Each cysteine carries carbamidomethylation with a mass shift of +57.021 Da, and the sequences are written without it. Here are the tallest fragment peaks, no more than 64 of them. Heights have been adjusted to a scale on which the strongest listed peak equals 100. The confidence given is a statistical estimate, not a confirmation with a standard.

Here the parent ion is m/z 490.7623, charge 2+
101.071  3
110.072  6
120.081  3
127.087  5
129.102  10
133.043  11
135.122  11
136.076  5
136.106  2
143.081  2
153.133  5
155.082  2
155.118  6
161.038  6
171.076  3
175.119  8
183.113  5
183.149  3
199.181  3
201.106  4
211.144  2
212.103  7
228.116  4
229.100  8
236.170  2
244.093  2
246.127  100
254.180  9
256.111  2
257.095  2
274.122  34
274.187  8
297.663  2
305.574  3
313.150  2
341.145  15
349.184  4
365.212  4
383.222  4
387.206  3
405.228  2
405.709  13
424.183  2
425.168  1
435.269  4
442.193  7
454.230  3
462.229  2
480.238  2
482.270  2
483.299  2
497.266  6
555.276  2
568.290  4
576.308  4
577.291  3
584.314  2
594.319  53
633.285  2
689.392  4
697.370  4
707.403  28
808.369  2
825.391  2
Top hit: CIIPNETK(+6.02)
Certainty: 50%
Runners-up: CLIPNETK(+6.02) [50%]
The sequence fits with Ile and with Leu.
Observed mass: 979.510 Da
Explained peaks, taking the likeliest candidate: 133.04 -> a1 | 135.12 -> y1-H2O | 136.11 -> y1-NH3 | 153.13 -> y1 | 183.15 -> IP-CO internal | 211.14 -> IP internal | 212.10 -> PN internal | 236.17 -> y2-H2O | 244.09 -> NE internal | 246.13 -> a2 | 254.18 -> y2 | 256.11 -> b2-H2O | 274.12 -> b2 | 297.66 -> y5++ | 341.15 -> PNE internal | 365.21 -> y3-H2O | 383.22 -> y3 | 387.21 -> b3 | 442.19 -> PNET internal | 454.23 -> IPNE internal | 480.24 -> y4-NH3 | 497.27 -> y4 | 576.31 -> y5-H2O | 577.29 -> y5-NH3 | 594.32 -> y5 | 689.39 -> y6-H2O | 707.40 -> y6

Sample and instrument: Material from Mus musculus was analysed. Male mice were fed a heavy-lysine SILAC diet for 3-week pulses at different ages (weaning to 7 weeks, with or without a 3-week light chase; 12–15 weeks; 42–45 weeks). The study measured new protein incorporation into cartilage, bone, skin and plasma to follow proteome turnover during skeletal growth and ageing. Experimental condition: treatment: pulsed SILAC heavy lysine diet. Proteins were proteolysed with trypsin. Fragmentation was carried out by HCD.